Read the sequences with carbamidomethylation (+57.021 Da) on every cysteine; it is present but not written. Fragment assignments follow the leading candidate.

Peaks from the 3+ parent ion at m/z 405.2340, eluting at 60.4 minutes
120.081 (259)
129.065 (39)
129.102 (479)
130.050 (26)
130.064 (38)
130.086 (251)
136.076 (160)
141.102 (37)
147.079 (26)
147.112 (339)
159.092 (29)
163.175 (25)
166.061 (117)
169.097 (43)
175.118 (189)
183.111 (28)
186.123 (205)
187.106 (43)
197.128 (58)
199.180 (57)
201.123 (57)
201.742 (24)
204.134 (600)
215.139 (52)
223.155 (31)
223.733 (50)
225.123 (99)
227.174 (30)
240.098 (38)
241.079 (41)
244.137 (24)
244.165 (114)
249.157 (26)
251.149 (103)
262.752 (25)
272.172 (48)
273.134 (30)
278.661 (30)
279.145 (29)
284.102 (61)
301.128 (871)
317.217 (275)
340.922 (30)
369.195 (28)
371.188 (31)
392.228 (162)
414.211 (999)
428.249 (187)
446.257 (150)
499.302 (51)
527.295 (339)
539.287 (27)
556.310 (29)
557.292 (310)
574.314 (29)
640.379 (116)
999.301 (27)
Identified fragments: {"147.112": "y1", "204.134": "y2", "317.217": "y3", "446.257": "y4", "574.314": "y5", "301.128": "b2", "414.211": "b3", "527.295": "b4", "640.379": "b5", "129.102": "y1-H2O", "130.086": "y1-NH3", "186.123": "y2-H2O", "187.106": "y2-NH3", "428.249": "y4-H2O", "556.310": "y5-H2O", "557.292": "y5-NH3", "279.145": "y5-NH3++", "392.228": "y7-NH3++", "273.134": "a2", "499.302": "a4", "199.180": "int(LL-CO)", "223.155": "int(HL-CO)", "227.174": "int(LL)", "251.149": "int(HL)", "371.188": "int(LQE)", "136.076": "Imm-Y"}
What it could be: {"YHLLLQELGK": 0.99}
Formula: C57H92N14O15
Explained intensity: 77%
Bond coverage: 8 of 9
Species: Mus musculus
Measured neutral mass: 1212.680 Da

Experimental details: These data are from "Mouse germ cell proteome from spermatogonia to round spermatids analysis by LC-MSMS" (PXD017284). The biological material was derived from Mus musculus. Experimental condition: material: male germ cells; fraction: fraction 4. For digestion, trypsin was used. Fragmentation by HCD; spectra measured on Q Exactive HF.